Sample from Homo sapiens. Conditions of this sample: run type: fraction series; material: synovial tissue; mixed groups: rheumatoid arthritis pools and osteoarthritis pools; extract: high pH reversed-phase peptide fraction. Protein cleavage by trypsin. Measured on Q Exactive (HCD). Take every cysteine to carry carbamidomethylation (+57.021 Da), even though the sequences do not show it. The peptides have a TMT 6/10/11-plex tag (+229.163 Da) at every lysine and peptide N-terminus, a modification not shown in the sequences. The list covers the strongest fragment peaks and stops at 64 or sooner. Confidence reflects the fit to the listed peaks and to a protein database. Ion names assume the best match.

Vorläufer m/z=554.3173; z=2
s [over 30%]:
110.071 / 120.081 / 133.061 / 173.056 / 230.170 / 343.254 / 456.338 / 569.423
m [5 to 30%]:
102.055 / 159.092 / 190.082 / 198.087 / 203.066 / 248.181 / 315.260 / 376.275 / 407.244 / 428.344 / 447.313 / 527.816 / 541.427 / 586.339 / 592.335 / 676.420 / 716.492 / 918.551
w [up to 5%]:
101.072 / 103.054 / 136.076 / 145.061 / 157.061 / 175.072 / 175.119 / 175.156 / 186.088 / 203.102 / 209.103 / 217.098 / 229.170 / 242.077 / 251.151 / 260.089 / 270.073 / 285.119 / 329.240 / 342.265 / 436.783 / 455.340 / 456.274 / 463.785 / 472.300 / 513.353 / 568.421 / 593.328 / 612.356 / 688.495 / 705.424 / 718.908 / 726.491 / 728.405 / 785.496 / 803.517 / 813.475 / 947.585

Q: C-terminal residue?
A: It is asparagine (N).

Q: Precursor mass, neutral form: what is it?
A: The m/z less the proton mass (1.00728), all multiplied by 2, is 1106.620 Da.

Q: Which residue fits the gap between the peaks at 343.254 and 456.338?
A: The distance between the peaks is 113.084, which fits the residue mass of leucine or isoleucine (L/I), 113.084.

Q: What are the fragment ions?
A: b(2) = 456.338, imm(F) = 120.081, b(3) = 569.423, y(1) = 133.061, b(1) = 343.254, whole tag = 230.170, y(2)-NH3 = 173.056, a(1) = 315.260, b(4) = 716.492, y(2) = 190.082, b(6) = 918.551, a(3) = 541.427, internal SD = 203.066, a(2) = 428.344, a(4) = 688.495, internal SD-CO = 175.072, b(5) = 803.517, internal SDG = 260.089, internal SDG-H2O = 242.077

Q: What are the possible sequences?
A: LLLFSDGN (99%)

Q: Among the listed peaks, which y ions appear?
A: y1 and y2.

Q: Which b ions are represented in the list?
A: b1, b2, b3, b4, b5 and b6.

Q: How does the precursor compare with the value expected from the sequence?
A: The theoretical value, m/z 554.3160, yields a relative error of +2.3 ppm.